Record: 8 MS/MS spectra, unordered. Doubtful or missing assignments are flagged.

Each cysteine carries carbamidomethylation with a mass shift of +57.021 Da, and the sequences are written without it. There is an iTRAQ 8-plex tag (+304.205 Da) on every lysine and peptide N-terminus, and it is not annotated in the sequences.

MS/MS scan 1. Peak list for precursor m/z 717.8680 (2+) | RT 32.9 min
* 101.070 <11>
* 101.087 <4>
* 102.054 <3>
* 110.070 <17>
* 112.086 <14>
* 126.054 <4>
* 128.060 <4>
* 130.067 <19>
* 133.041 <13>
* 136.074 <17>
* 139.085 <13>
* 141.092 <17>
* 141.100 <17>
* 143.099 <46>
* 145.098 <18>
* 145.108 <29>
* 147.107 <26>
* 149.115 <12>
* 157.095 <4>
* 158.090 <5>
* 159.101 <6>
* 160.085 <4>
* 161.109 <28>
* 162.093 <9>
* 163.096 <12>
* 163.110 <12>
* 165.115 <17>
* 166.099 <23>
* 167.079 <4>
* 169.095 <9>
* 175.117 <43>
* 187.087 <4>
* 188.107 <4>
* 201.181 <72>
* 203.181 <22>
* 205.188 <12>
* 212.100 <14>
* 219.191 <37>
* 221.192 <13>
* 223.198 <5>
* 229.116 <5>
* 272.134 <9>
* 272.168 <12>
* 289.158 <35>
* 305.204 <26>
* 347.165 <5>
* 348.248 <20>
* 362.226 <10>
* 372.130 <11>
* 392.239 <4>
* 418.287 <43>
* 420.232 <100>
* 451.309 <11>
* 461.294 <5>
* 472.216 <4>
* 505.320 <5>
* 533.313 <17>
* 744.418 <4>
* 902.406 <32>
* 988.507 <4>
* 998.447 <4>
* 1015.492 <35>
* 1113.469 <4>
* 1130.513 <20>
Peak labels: y1 (175.117), y2 (289.158), y7 (902.406), y8 (1015.492), b1 (420.232), b2 (533.313), b4 (744.418), y1-17 (158.090), y2-17 (272.134), y8-17 (998.447), a1 (392.239), a2 (505.320), int. PNC (372.130), immonium E (102.054), immonium R-17 (112.086), immonium C(cam) (133.041)
Likeliest peptide: DLPNCIENR
Confidence: confident, 99%
Runners-up: -
Mass error: -1.8 ppm
Intensity explained: 31%
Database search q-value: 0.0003

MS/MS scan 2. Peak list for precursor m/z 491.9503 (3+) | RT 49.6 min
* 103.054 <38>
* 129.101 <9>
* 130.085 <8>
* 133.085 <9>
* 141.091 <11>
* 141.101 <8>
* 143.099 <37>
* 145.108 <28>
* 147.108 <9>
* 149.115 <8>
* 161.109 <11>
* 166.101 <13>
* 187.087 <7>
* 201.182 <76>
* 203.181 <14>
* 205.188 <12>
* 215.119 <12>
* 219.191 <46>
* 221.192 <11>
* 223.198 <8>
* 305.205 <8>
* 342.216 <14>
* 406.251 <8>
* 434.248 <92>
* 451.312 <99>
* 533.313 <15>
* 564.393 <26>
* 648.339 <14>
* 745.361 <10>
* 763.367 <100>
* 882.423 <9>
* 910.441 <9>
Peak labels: y1 (451.312), y2 (564.393), b1 (434.248), b2 (533.313), b3 (648.339), b4 (763.367), b5 (910.441), b4-18 (745.361), a1 (406.251), tag ion (305.205)
Likeliest peptide: EVDDFLK
Confidence: confident, 99%
Runners-up: -
Mass error: -3.1 ppm
Intensity explained: 49%
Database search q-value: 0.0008

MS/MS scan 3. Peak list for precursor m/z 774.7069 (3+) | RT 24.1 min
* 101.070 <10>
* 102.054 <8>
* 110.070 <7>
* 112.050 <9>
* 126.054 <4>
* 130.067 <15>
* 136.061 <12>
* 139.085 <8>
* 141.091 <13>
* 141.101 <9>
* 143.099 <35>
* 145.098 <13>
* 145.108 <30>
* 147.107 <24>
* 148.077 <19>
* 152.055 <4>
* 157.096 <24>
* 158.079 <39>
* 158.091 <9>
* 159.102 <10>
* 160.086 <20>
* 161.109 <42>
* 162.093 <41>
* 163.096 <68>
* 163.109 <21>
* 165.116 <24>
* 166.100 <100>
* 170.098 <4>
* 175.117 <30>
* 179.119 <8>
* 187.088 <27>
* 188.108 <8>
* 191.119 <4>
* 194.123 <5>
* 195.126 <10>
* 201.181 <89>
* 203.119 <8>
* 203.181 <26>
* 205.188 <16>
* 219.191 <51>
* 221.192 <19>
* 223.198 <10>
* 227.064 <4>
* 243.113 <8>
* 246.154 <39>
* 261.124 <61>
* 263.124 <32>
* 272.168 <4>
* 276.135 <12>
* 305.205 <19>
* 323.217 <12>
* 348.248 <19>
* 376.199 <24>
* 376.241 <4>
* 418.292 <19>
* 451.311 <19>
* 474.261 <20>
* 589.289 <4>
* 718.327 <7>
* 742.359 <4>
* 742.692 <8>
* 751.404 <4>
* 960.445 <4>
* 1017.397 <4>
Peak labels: y1 (175.117), y2 (246.154), y4 (474.261), y5 (589.289), y6 (718.327), b1 (418.292), y1-17 (158.091), y9-98 (1017.397), immonium Q (101.070), immonium E (102.054)
Likeliest peptide: LKNQDS(ph)DDEDVEAR
Confidence: fairly confident, 90%
Runners-up: -
Mass error: -0.4 ppm
Intensity explained: 12%
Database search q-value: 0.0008

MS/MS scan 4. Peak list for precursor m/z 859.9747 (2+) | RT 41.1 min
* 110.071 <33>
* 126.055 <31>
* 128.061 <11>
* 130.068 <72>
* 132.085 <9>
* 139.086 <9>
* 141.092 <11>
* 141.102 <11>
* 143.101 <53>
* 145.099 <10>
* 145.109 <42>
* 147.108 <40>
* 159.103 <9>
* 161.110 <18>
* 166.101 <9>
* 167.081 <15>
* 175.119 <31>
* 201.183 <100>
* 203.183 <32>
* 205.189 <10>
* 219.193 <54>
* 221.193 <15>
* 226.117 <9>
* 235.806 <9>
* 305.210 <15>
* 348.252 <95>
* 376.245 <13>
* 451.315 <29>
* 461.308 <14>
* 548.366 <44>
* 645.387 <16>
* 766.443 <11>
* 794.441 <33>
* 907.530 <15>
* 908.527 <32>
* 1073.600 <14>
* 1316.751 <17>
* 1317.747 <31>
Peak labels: y1 (451.315), y2 (548.366), b1 (461.308), b4 (794.441), b5 (907.530), b7-98 (1073.600), a4 (766.443), tag ion (305.210)
Likeliest peptide: RGFEIPS(ph)PK
Confidence: fairly confident, 90%
Runners-up: -
Mass error: -1.7 ppm
Intensity explained: 17%
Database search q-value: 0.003

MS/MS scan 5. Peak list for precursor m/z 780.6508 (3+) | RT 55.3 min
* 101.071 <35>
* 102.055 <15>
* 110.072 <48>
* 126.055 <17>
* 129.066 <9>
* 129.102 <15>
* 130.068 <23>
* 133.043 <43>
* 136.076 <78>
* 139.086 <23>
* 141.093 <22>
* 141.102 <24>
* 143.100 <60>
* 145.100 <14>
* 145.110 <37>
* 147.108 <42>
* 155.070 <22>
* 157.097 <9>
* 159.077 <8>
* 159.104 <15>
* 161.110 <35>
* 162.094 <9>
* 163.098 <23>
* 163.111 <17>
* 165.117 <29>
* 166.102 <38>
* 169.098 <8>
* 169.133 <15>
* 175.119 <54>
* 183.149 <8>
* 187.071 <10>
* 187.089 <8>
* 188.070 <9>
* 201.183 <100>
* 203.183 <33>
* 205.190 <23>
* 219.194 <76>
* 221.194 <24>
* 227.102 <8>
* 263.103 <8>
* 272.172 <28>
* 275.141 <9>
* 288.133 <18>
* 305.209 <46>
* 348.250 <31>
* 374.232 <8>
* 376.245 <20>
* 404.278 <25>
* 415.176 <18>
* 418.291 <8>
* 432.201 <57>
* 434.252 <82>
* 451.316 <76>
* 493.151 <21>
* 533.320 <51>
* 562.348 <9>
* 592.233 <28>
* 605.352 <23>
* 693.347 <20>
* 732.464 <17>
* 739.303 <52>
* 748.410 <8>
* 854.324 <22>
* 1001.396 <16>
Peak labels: y1 (175.119), y3 (432.201), y4 (592.233), y5 (739.303), y6 (854.324), y7 (1001.396), b1 (434.252), b2 (533.320), b3 (693.347), y3-17 (415.176), immonium Q (101.071), immonium E (102.055), immonium C(cam) (133.043), immonium Y (136.076), tag ion (305.209)
Likeliest peptide: EVCS(ph)QTSYFDFCPCR
Confidence: tentative, 55%
Runners-up: EVCSQTSY(ph)FDFCPCR - doubtful, 20%; EVCSQT(ph)SYFDFCPCR - doubtful, 15%; EVCSQTS(ph)YFDFCPCR - doubtful, 10%
Same sequence; the site is what is uncertain.

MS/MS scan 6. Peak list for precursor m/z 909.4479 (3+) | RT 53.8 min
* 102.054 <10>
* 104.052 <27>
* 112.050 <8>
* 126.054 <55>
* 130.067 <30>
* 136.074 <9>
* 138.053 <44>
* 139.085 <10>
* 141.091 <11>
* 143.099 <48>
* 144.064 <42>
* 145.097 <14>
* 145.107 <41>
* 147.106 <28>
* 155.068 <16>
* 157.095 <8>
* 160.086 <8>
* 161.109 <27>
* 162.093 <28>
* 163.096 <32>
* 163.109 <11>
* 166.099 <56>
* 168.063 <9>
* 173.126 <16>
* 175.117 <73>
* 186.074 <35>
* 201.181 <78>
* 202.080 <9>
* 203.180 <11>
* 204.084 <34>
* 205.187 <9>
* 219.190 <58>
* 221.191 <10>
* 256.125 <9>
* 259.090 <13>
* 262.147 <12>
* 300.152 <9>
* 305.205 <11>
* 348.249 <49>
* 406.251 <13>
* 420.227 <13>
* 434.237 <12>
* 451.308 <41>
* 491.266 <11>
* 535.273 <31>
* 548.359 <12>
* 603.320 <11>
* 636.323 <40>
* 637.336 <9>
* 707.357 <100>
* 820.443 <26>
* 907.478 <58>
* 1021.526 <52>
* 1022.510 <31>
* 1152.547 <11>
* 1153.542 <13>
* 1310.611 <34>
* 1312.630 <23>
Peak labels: y1 (175.117), y2 (262.147), y4 (434.237), y5 (535.273), y6 (636.323), y7 (707.357), y8 (820.443), y9 (907.478), y10 (1021.526), y11 (1152.547), y13 (1310.611), b1 (406.251), b9-98(2+) (603.320), immonium E (102.054), immonium M (104.052), y11 isotope (1153.542)
Likeliest peptide: TGSRES(ph)LTSIGTMNSIATTATSR
Confidence: doubtful, 25%
Runners-up: TGSRESLTS(ph)IGTMNSIATTATSR - doubtful, 25%; TGS(ph)RESLTSIGTMNSIATTATSR - doubtful, 25%; TGSRESLT(ph)SIGTMNSIATTATSR - doubtful, 20%
Same sequence; the site is what is uncertain.

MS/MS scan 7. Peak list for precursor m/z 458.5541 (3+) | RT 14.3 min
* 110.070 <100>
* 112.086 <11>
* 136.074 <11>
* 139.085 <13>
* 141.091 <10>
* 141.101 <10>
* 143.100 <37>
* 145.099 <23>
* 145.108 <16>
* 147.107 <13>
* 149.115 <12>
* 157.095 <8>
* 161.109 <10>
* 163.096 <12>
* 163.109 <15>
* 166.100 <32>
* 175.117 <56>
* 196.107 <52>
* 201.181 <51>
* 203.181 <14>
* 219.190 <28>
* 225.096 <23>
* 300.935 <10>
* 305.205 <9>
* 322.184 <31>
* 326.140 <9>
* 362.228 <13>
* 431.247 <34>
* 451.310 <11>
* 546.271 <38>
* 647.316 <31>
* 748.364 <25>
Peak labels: y1 (175.117), y2 (322.184), y4 (546.271), y5 (647.316), y6 (748.364), b1 (362.228), b2-98 (431.247), int. TSH (326.140), immonium H (110.070), immonium R-17 (112.086)
Likeliest peptide: GS(ph)PTTSHFR
Confidence: confident, 99%
Runners-up: -
Mass error: -2.8 ppm
Intensity explained: 45%
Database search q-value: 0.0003

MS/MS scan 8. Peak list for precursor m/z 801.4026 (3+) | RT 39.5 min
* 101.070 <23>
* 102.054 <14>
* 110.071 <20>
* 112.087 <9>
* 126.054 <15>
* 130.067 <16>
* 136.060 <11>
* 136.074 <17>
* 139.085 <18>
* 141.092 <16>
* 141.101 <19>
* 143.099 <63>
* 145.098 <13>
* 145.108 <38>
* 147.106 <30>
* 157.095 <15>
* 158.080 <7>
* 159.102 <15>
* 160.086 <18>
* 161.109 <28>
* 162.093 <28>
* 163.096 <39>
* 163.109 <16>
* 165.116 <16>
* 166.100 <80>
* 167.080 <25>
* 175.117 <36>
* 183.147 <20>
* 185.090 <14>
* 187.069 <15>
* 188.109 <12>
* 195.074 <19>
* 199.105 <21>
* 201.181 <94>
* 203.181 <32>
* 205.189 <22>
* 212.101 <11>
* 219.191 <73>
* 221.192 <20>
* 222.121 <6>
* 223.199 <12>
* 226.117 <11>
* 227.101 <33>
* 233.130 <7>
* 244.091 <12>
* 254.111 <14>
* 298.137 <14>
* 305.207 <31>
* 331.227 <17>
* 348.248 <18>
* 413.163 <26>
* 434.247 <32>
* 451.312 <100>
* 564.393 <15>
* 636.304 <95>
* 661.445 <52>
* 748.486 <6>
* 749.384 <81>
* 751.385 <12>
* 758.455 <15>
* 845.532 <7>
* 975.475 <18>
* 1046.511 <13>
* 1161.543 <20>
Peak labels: y1 (451.312), y2 (564.393), y3 (661.445), y3(2+) (331.227), y4 (748.486), y5 (845.532), b1 (434.247), b3 (636.304), b4 (749.384), b6 (975.475), b7 (1046.511), b8 (1161.543), int. PEA (298.137), int. PEAD (413.163), immonium Q (101.070), immonium E (102.054), tag ion (305.207)
Likeliest peptide: ESDLPEADQTS(ph)PSPIK
Confidence: fairly confident, 85%
Runners-up: ESDLPEADQT(ph)SPSPIK - doubtful, 15%
Same sequence; the site is what is uncertain.
Mass error: -0.6 ppm
Intensity explained: 34%

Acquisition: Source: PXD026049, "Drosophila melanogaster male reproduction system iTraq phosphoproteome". Taxon: Drosophila melanogaster. Experimental condition: material: male reproductive system (testis, accessory gland, ejaculatory duct, ejaculatory bulb); extract: TiO2 phosphopeptide enrichment; mixed conditions: Wolbachia wMel-infected and uninfected males, 3 replicates each. Enzymatic digestion was performed using trypsin. The instrument in this experiment was Q Exactive HF; ions were fragmented by HCD.